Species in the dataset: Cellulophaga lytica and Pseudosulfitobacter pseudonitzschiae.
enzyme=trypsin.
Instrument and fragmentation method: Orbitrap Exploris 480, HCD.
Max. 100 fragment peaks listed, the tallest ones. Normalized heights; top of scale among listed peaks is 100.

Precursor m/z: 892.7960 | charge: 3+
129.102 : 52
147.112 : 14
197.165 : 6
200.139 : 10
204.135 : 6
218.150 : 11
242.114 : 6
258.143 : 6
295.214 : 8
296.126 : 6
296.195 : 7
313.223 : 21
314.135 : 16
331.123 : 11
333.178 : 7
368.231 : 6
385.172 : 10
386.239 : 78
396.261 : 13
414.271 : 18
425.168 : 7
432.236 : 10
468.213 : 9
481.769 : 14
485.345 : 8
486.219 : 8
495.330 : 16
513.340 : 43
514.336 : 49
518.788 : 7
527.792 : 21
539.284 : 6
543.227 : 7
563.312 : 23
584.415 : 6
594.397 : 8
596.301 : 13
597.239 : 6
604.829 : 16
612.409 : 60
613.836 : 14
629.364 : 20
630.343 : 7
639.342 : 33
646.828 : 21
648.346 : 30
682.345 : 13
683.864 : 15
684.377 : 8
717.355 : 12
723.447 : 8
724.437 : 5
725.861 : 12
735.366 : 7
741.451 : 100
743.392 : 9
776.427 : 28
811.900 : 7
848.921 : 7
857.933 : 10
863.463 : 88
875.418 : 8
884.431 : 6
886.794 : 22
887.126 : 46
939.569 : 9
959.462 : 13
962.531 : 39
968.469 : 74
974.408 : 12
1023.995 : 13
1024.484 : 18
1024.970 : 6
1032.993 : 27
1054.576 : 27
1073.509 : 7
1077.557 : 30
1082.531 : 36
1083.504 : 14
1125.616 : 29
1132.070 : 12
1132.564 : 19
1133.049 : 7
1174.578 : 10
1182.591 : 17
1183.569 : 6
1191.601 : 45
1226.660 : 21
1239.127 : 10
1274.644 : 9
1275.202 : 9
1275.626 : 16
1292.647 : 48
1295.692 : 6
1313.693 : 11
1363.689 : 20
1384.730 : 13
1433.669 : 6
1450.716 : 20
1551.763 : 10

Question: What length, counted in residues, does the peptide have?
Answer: 26 residues in total.

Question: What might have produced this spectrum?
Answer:
* KALTVVEPTDATSATNDVSFDKPAAK, very strong

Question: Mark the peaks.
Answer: 147.11 y1, 218.15 y2, 386.24 y4, 514.34 y5, 629.36 y6, 776.43 y7, 863.46 y8, 432.24 y8 2+, 962.53 y9, 481.77 y9 2+, 1077.56 y10, 539.28 y10 2+, 1191.60 y11, 596.30 y11 2+, 1292.65 y12, 646.83 y12 2+, 1363.69 y13, 682.35 y13 2+, 1450.72 y14, 725.86 y14 2+, 1551.76 y15, 811.90 y16 2+, 968.47 y19 2+, 1032.99 y20 2+, 1082.53 y21 2+, 1132.07 y22 2+, 1182.59 y23 2+, 1239.13 y24 2+, 1274.64 y25 2+, 200.14 b2, 313.22 b3, 414.27 b4, 513.34 b5, 612.41 b6, 741.45 b7, 1054.58 b10, 527.79 b10 2+, 1125.62 b11, 563.31 b11 2+, 1226.66 b12, 613.84 b12 2+, 1313.69 b13, 1384.73 b14, 743.39 b15 2+, 857.93 b17 2+, 129.10 y1-H2O, 368.23 y4-H2O, 1174.58 y11-NH3, 1275.63 y12-NH3, 717.36 y14-NH3 2+, 959.46 y19-H2O 2+, 1024.00 y20-H2O 2+, 1024.48 y20-NH3 2+, 295.21 b3-H2O, 296.20 b3-NH3, 396.26 b4-H2O, 495.33 b5-H2O, 594.40 b6-H2O, 723.45 b7-H2O, 518.79 b10-H2O 2+, 604.83 b12-H2O 2+, 1295.69 b13-H2O, 648.35 b13-H2O 2+, 683.86 b14-H2O 2+, 848.92 b17-H2O 2+, 1073.51 b21-NH3 2+, 485.35 a5, 584.42 a6, 886.79 prec-H2O 3+, 887.13 prec-NH3 3+, 296.13 PTD-H2O internal, 314.14 PTD internal, 331.12 TND internal, 385.17 PTDA internal, 486.22 PTDAT internal, 1132.56 y22 2+ isotope